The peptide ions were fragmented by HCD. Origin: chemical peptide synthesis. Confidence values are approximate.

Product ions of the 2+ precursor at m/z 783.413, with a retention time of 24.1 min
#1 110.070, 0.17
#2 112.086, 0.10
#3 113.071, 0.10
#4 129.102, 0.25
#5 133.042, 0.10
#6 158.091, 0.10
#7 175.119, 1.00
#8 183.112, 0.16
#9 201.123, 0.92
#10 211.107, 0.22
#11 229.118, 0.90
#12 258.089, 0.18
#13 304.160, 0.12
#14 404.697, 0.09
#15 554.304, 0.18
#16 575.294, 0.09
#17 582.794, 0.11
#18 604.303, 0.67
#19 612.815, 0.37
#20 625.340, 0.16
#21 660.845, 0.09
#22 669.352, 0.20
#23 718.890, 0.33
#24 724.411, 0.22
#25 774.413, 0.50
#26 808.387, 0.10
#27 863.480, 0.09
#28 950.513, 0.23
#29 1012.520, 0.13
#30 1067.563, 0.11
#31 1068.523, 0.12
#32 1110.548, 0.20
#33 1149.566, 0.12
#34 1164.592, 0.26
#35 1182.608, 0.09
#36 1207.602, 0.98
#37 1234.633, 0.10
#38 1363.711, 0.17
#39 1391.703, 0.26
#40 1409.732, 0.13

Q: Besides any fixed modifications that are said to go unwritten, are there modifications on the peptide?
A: Yes, it bears carbamidomethylation on C5.

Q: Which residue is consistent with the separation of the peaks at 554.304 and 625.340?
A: The gap amounts to 71.036; the matching residue is alanine (A) at residue mass 71.037.

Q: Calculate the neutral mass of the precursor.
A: M = (m/z − 1.00728) × 2 = 1564.811 Da.

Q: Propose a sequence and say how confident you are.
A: EVLPC(cam)SRVAHIER
Conf.: 0.99

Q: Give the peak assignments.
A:
mz,ion
110.070,imm. H
112.086,imm. R-NH3
133.042,imm. C(cam)
158.091,y1-NH3
175.119,y1
201.123,a2
211.107,b2-H2O
229.118,b2
258.089,internal PC(cam)
304.160,y2
554.304,y4
575.294,b10²⁺
604.303,y10-NH3²⁺
612.815,y10²⁺
625.340,y5
660.845,y11-NH3²⁺
669.352,y11²⁺
718.890,y12²⁺
724.411,y6
774.413,p-H2O²⁺
863.480,y7-NH3
950.513,y8-NH3
1012.520,b9
1110.548,y9-NH3
1207.602,y10-NH3
1363.711,a12
1391.703,b12